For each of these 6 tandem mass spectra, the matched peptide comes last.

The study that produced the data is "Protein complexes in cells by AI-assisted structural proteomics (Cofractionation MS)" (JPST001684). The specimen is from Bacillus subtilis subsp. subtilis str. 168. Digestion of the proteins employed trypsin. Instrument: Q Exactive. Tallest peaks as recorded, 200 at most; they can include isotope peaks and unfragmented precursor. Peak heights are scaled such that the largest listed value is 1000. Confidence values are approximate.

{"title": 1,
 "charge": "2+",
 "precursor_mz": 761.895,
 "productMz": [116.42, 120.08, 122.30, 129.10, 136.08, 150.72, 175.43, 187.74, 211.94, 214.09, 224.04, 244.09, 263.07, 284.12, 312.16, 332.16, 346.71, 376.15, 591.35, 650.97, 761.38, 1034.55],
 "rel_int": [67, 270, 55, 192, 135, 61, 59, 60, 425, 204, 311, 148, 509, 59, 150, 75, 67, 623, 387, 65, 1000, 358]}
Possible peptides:
1. M(+15.99)DLLSIQDPSFLK: probable, 90%
Formula: C68H111N15O22S | Backbone bonds with an ion: 4 of 12
Peaks accounted for: [(120.08, "immonium F"), (129.10, "y1-18"), (244.09, "int(QD)"), (263.07, "b2"), (312.16, "b3-64"), (332.16, "int(PSF)"), (376.15, "b3"), (591.35, "y5"), (1034.55, "y9")]

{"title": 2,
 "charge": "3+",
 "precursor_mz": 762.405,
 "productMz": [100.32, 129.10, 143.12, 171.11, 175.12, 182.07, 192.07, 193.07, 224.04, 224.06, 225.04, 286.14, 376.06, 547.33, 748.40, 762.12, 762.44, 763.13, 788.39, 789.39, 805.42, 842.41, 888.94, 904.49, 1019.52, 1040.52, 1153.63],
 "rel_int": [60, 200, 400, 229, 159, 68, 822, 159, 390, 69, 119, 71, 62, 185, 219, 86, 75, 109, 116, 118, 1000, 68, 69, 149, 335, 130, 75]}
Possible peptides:
1. GIDALKEPESLLDVGNSGTTIR: probable, 90%
Formula: C97H165N27O36 | Backbone bonds with an ion: 10 of 21
Peaks accounted for: [(143.12, "a2"), (171.11, "b2"), (175.12, "y1"), (286.14, "b3"), (547.33, "y5"), (748.40, "y7"), (788.39, "y8-17"), (789.39, "y8-17+i"), (805.42, "y8"), (904.49, "y9"), (1019.52, "y10"), (1040.52, "b10"), (1153.63, "b11")]

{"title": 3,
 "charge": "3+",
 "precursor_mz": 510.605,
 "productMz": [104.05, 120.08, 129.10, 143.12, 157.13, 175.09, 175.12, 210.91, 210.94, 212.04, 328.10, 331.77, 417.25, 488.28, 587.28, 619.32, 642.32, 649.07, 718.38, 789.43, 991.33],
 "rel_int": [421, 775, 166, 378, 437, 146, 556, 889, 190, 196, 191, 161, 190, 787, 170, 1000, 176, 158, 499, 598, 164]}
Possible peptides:
1. IAEEAGAVAVMALER: confident, 99%
Formula: C65H112N18O22S | Backbone bonds with an ion: 7 of 14
Peaks accounted for: [(104.05, "immonium M"), (157.13, "a2"), (175.12, "y1"), (417.25, "y3"), (488.28, "y4"), (619.32, "y5"), (642.32, "b7"), (718.38, "y6"), (789.43, "y7")]

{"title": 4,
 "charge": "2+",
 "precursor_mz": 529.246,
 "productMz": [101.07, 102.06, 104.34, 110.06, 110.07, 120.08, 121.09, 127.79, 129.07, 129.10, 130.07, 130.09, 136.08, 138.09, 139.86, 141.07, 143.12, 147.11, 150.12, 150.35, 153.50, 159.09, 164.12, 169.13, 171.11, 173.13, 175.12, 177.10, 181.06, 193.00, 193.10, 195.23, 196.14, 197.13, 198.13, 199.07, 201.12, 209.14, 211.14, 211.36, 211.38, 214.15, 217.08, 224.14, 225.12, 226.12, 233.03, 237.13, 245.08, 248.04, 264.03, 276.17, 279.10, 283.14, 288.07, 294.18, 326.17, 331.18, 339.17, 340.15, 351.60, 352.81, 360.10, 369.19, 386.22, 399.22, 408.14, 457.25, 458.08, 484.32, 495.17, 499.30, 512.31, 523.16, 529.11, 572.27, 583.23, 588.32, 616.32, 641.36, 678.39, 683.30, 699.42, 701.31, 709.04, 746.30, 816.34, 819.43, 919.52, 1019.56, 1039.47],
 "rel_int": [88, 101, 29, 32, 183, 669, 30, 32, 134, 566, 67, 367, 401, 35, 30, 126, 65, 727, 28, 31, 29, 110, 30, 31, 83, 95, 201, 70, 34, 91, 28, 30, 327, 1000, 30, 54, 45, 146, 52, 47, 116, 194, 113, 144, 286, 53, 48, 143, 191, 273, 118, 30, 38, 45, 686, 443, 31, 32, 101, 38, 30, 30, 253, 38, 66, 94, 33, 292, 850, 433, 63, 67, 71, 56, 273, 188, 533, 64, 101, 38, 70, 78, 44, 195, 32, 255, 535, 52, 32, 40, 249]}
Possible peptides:
1. QLDEDYFK: confident, 99%
Formula: C48H68N10O17 | Backbone bonds with an ion: 6 of 7
Peaks accounted for: [(101.07, "a1"), (102.06, "immonium E"), (120.08, "immonium F"), (121.09, "immonium F+i"), (129.10, "y1-18"), (130.09, "y1-17"), (136.08, "immonium Y"), (147.11, "y1"), (214.15, "a2"), (224.14, "b2-18"), (225.12, "b2-17"), (276.17, "y2-18"), (294.18, "y2"), (339.17, "b3-18"), (340.15, "b3-17"), (360.10, "int(DED)"), (408.14, "int(EDY)"), (457.25, "y3"), (572.27, "y4"), (583.23, "b5-18"), (683.30, "y5-18"), (701.31, "y5"), (746.30, "b6-18"), (816.34, "y6")]

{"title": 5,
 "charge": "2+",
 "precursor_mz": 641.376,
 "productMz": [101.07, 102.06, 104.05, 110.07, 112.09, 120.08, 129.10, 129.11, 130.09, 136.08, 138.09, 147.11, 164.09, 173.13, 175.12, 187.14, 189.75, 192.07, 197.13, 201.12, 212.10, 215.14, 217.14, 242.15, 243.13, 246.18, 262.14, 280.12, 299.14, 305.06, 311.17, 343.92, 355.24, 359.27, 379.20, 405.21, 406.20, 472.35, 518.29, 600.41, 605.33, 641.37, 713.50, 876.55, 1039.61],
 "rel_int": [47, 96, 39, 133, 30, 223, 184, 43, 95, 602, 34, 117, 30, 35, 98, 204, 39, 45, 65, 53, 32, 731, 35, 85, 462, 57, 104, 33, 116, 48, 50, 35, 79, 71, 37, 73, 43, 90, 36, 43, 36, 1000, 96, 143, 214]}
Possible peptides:
1. LEYYIQLLVK: confident, 99%
Formula: C63H100N12O16 | Backbone bonds with an ion: 8 of 9
Peaks accounted for: [(101.07, "immonium Q"), (102.06, "immonium E"), (129.10, "y1-18"), (130.09, "y1-17"), (136.08, "immonium Y"), (147.11, "y1"), (215.14, "a2"), (242.15, "int(IQ)"), (243.13, "b2"), (246.18, "y2"), (355.24, "int(IQL)"), (359.27, "y3"), (405.21, "int(YIQ)"), (406.20, "b3"), (472.35, "y4"), (518.29, "int(YIQL)"), (600.41, "y5"), (641.37, "prec^2"), (713.50, "y6"), (876.55, "y7"), (1039.61, "y8")]

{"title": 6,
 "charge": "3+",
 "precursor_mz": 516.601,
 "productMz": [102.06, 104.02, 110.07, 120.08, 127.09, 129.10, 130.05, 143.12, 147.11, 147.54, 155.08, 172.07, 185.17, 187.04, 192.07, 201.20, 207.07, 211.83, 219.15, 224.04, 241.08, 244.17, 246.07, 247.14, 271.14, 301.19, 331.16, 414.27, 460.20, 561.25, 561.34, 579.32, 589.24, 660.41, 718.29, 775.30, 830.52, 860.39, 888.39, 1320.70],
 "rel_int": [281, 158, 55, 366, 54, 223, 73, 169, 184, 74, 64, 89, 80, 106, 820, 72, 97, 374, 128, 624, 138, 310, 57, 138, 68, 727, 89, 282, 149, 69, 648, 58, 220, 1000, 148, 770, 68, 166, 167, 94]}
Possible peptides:
1. RC[+71.0371]EEEGIVFIGPK: probable, 90%
Peaks accounted for: [(102.06, "immonium E"), (120.08, "immonium F"), (127.09, "int(GP-28)"), (129.10, "y1-18"), (147.11, "y1"), (155.08, "int(GP)"), (219.15, "int(VF-28)"), (244.17, "y2"), (247.14, "int(VF)"), (301.19, "y3"), (331.16, "b2"), (414.27, "y4"), (460.20, "b3"), (561.34, "y5"), (589.24, "b4"), (660.41, "y6"), (718.29, "b5"), (775.30, "b6"), (860.39, "a7"), (888.39, "b7")]